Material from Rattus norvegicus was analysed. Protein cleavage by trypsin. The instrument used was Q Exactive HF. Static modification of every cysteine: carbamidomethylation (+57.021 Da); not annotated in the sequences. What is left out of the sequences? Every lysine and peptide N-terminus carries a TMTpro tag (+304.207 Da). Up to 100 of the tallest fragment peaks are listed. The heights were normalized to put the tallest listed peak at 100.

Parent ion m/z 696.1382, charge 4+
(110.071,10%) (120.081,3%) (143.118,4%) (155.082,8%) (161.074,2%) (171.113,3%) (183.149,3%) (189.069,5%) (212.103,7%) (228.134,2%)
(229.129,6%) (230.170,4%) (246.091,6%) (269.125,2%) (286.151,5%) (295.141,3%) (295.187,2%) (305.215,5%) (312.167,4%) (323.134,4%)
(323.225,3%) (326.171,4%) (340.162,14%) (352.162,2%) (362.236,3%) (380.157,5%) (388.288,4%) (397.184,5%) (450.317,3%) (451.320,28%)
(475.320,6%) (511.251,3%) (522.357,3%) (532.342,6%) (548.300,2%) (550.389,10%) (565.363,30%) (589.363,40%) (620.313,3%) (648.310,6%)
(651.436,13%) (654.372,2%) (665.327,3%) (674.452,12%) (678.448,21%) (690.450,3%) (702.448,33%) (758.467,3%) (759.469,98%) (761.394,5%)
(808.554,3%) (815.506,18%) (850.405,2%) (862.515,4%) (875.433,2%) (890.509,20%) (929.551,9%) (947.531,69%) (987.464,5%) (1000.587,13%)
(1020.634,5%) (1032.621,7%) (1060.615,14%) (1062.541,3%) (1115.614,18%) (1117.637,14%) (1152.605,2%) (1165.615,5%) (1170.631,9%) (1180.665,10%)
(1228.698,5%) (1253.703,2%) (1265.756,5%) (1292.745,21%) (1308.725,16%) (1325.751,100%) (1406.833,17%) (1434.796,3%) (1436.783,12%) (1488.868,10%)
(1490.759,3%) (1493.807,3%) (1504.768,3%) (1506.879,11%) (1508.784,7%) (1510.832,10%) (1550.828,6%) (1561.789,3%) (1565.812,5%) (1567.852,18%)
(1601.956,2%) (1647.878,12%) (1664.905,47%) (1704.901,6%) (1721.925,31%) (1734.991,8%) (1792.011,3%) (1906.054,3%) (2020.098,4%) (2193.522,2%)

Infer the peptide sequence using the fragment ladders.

For the precursor at m/z 696.1382 in charge state 4+, the neutral mass is 2780.524 Da.

y-ion series, C-terminus onward, starting at 19.018 (water plus a proton):
y1 451.320: +432.302 = K(+304.21)
y2 565.363: +114.043 = N
y3 678.448: +113.085 = L/I
y4 815.506: +137.058 = H
y5 929.551: +114.045 = N
y6 1000.587: +71.036 = A
y7 1115.614: +115.027 = D
y8 1228.698: +113.084 = L/I
y9 1325.751: +97.053 = P
y11 1510.832: +185.081 = maybe A + N, or G + Q; order not shown
y12 1567.852: +57.020 = G
y13 1664.905: +97.053 = P
y14 1721.925: +57.020 = G
Delta (MH+ - last y): 1059.61 = an unassigned stretch

b fragments, read from the N-terminus, starting with one proton (1.007):
b1 362.236: +361.229 = G with the terminal +304.21
b2 475.320: +113.084 = L/I
b3 532.342: +57.022 = G
b4 589.363: +57.021 = G
b5 702.448: +113.085 = L/I
b6 759.469: +57.021 = G
b7 890.509: +131.040 = M
b8 947.531: +57.022 = G
b9 1060.615: +113.084 = L/I
b10 1117.637: +57.022 = G

These singly charged ions give only part of the sequence: GLGGLGMGLGPG[185.081 Da]PLDANHLNK. Any L could be I.

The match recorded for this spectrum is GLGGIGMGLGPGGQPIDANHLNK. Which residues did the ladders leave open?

- GQ: calculated 185.080, observed 185.081
The peptide's calculated mass is 2780.525 Da.

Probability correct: 99%
Peak assignments: 451.320 y1, 565.363 y2, 678.448 y3, 815.506 y4, 929.551 y5, 1000.587 y6, 1115.614 y7, 1228.698 y8, 1325.751 y9, 1510.832 y11, 1567.852 y12, 1664.905 y13, 1721.925 y14, 362.236 b1, 475.320 b2, 532.342 b3, 589.363 b4, 702.448 b5, 759.469 b6, 890.509 b7, 947.531 b8, 1060.615 b9, 1117.637 b10, 1308.725 y9-NH3, 654.372 y9-H2O++, 1436.783 y10-NH3, 1493.807 y11-NH3, 1550.828 y12-NH3, 1647.878 y13-NH3, 1704.901 y14-NH3, 1253.703 b12-H2O, 674.452 a5, 862.515 a7, 1032.621 a9, 143.118 int LG-CO, 155.082 int GP, 161.074 int GM-CO, 171.113 int LG, 189.069 int GM, 212.103 int GPG, 228.134 int LN, 246.091 int GMG, 269.125 int GPGG, 326.171 int PID, 340.162 int PGGQ, 511.251 int PIDAN, 648.310 int PIDANH, 110.071 imm. H, 305.215 cleaved tag